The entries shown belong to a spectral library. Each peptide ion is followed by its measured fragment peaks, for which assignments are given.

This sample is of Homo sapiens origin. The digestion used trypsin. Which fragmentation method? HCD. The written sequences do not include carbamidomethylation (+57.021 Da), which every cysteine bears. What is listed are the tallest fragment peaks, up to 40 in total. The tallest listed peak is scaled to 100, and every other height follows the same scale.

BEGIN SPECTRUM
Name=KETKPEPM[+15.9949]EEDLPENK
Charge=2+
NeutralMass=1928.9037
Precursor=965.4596
#m/z (Th)  Int.  annotation
129.103  100  y1-H2O
147.113  9  y1
185.130  6
199.109  11  int(PE-CO)
212.140  10
226.120  13
227.103  25  int(PE)
230.151  40  a2
240.135  21  b2-H2O
243.147  6  y2-H2O
244.130  14  y2-NH3
258.146  10  b2
261.157  50  y2
323.172  8
341.147  16  int(PEN)
341.185  10  b3-H2O
342.131  11
359.194  18  b3
372.189  7  y3-H2O
390.200  7  y3
452.217  5
470.224  13  y4-NH3
487.255  61  y4
488.249  11
554.214  7
600.338  34  y5
609.272  7  y10++
618.208  10  int(PM[+15.9949]EED)
713.388  20  b6
844.281  6
893.388  6
933.466  16  p-CH4SO++
933.968  21  p-CH4SO++ 13C
1153.544  16  y10-CH4SO
1217.542  11  y10
1266.589  12  b11-CH4SO
1267.572  5
1330.589  8  b11
1379.662  40
1443.651  22
END SPECTRUM
Match probability: 99%